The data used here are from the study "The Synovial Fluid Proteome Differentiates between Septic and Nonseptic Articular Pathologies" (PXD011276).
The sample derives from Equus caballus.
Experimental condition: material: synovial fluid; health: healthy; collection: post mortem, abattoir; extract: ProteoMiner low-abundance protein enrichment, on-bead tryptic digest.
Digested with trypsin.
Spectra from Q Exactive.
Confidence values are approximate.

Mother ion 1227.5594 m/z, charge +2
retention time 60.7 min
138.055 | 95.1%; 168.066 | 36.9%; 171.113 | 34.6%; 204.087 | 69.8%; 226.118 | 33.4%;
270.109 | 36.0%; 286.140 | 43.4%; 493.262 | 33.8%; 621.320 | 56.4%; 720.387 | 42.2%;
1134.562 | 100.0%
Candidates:
1. GLDATEAGEDFVDPWMVQTSSAK | 0.90
Modifications: none; Monoisotopic mass: 2453.1057 Da; Error: -0.6 ppm; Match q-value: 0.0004; Organism: Equus caballus; Residues the ladder does not order: G1-L2, A4-D13, P14-M16, T19-K23
Peak identities: y(5) (493.26), y(6) (621.32), y(7) (720.39), y(10) (1134.56), b(2) (171.11), b(3) (286.14)